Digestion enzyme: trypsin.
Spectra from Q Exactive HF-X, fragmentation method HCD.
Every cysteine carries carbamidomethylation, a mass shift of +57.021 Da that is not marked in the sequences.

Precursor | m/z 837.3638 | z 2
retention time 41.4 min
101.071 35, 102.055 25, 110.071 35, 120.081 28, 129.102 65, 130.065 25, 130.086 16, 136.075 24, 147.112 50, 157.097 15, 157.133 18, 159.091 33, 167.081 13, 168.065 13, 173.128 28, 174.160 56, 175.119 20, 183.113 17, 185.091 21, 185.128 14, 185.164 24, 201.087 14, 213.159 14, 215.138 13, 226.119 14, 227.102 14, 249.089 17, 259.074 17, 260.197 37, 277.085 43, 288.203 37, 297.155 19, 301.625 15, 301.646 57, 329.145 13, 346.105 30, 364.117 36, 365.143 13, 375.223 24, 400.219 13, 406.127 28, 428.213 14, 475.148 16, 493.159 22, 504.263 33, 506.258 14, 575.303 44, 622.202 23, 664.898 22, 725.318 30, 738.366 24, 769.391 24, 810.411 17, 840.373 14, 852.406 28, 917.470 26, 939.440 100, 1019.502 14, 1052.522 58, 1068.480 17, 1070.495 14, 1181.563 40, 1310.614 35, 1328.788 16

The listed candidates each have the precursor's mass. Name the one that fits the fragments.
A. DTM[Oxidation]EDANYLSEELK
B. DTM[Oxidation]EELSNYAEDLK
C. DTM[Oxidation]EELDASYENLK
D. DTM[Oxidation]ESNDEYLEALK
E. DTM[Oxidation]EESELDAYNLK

Choice B (DTM[Oxidation]EELSNYAEDLK). Matched fragment ions of the b and y series: 6 for A, 14 for B, 9 for C, 6 for D and 8 for E.

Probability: 0.99
Annotated peaks: y1 at 147.11, y2 at 260.20, y3 at 375.22, y4 at 504.26, y5 at 575.30, y6 at 738.37, y7 at 852.41, y8 at 939.44, y9 at 1052.52, y10 at 1181.56, y11 at 1310.61, b3 at 364.12, b4 at 493.16, b5 at 622.20, y1-H2O at 129.10, y1-NH3 at 130.09, b3-H2O at 346.11, b4-H2O at 475.15, internal SNY at 365.14, internal M[Oxidation]EE at 406.13, imm(E) at 102.06, imm(Y) at 136.08